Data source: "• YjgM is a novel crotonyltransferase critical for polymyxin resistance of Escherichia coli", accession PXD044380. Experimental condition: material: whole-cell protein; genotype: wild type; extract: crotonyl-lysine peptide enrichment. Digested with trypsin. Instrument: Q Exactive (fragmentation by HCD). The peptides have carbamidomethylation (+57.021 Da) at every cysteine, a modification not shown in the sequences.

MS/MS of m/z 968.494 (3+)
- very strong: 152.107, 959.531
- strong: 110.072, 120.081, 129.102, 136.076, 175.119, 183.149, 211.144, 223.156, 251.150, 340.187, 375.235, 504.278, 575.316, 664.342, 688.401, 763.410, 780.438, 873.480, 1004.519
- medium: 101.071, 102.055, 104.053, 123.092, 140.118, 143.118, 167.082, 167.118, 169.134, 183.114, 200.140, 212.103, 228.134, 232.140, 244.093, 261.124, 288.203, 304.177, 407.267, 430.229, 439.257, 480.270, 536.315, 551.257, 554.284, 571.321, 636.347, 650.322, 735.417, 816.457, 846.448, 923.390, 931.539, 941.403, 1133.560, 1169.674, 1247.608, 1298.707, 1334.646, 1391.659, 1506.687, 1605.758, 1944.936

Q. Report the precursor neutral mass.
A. The expression (m/z − 1.00728) × 3 evaluates to 2902.460 Da.

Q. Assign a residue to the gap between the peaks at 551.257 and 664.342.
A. For a gap of 113.085, the match is leucine or isoleucine (L/I), with residue mass 113.084.

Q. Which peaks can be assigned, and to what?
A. y1 (175.119); y2 (288.203); y3 (375.235); y4 (504.278); y5 (575.316); y6 (688.401); y7 (816.457); y8 (873.480); y9 (1004.519); y10 (1133.560); y11 (1247.608); y12 (1334.646); y13 (1391.659); y14 (1506.687); y15 (1605.758); y18 (1944.936); b2 (251.150); b6 (551.257); b7 (664.342); b8 (763.410); b9 (959.531); b9^2+ (480.270); b11 (1169.674); b12 (1298.707); b3-H2O (304.177); a2 (223.156); a7 (636.347); a8 (735.417); a9 (931.539); internal PI-CO (183.149); internal PI (211.144); internal NE (244.093); internal PIE (340.187); internal K[Crotonyl]PI (407.267); internal PIEV (439.257); internal PIEVD (554.284); immonium Q (101.071); immonium E (102.055); immonium M (104.053); immonium H (110.072)

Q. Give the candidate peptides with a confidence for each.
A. HIAGGDLVK[Crotonyl]PIEVDGSNEMGQLAESLR, 0.99